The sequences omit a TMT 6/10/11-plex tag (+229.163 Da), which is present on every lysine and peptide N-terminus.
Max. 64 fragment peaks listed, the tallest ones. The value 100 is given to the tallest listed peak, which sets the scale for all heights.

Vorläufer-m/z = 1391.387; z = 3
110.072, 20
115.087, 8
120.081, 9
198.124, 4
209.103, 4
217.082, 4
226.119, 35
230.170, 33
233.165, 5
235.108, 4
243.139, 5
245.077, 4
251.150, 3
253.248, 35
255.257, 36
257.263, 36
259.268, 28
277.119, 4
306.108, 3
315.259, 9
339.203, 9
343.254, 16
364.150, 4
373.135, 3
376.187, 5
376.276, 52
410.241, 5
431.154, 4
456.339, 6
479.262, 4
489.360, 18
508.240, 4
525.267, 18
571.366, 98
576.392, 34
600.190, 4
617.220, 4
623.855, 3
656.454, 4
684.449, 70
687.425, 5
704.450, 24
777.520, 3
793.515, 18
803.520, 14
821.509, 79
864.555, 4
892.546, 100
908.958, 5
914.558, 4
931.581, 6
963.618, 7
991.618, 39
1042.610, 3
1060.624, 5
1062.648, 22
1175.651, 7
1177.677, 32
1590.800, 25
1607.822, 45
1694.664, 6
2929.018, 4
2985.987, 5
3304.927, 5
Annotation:
mz,ion
110.07,imm H
120.08,imm F
198.12,internal-PQ-CO
209.10,internal-HA
217.08,internal-ES
226.12,internal-PQ
230.17,tag ion
245.08,internal-DE
251.15,internal-LH
277.12,internal-EF
315.26,a1
339.20,internal-PQL
343.25,b1
364.15,internal-SEF
373.14,internal-DEQ
376.19,internal-DFI
376.28,y1
410.24,internal-PQLA
431.15,internal-DSNN
456.34,b2
479.26,internal-LN(deam)LH
489.36,y2
525.27,internal-PQLAD
571.37,b3
576.39,y3
623.86,b10-H2O++
656.45,a4
684.45,b4
687.43,y4-NH3
704.45,y4
793.52,a5
803.52,y5
821.51,b5
864.56,a6
892.55,b6
914.56,y6-NH3
931.58,y6
963.62,a7
991.62,b7
1042.61,y7-H2O
1060.62,y7
1062.65,b8
1175.65,y8
1177.68,b9
1590.80,b13-NH3
1607.82,b13
Suggested sequence: LLN(deam)LHAVADSNNDPQLADFIESEFLDEQVQSIK, probability 0.99
PTMs: deamidation on N3
Molecular formula: C179[13C]8H293N43[15N]2O62
Theoretical neutral mass: 4171.1367 Da
Backbone bonds with an ion: 18 of 32
Measured neutral mass: 4171.139 Da

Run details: In terms of species, the sample is from Lathyrus oleraceus subsp. oleraceus. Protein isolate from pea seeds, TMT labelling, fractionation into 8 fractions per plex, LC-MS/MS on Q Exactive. Experimental condition: material: seed protein isolate. The protein sample was treated with trypsin for digestion. Recorded on Q Exactive.